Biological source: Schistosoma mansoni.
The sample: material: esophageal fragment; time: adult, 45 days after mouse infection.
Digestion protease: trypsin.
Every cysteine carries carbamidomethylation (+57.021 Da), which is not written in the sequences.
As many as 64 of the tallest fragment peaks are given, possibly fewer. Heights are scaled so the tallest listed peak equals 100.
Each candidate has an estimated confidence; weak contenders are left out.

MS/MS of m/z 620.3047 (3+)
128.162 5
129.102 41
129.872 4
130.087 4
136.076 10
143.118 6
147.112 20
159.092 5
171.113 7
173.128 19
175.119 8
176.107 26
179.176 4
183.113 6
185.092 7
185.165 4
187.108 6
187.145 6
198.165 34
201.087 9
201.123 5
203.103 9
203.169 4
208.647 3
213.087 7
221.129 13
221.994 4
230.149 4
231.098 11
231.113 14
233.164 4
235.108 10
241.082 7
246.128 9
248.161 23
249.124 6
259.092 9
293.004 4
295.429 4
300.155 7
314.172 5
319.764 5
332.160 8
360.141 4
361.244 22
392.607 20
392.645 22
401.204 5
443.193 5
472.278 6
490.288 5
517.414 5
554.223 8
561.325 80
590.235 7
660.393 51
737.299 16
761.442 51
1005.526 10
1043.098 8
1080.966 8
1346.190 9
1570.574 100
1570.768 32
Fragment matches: {"y1 +K": 147.112, "y2 +T": 248.161, "y3 +L": 361.244, "y4 +E": 490.288, "y5 +A": 561.325, "y6 +V": 660.393, "y7 +T": 761.442, "b2 +FT": 249.124, "b6": 737.299, "y1-H2O": 129.102, "y1-NH3": 130.087, "y2-H2O": 230.149, "y4-H2O": 472.278, "y9-H2O": 1005.526, "b2-H2O": 231.113, "b3-H2O": 332.160, "a2": 221.129, "int. VAE": 300.155, "int. AEL": 314.172, "int. TEE": 360.141, "int. TVAE": 401.204}
Call: FTTEEEVDFTVAELTK
Estimated confidence: confident
Elemental formula: C83H127N17O31
Mass error: +2.1 ppm
Backbone bonds with an ion: 9 of 15
Protein: cysteine desulfurase (G4LZ70)
Species: Schistosoma mansoni
Measured neutral mass: 1857.892 Da
Residues whose order the peaks leave open: F1-T2, T3-E6, V7-F9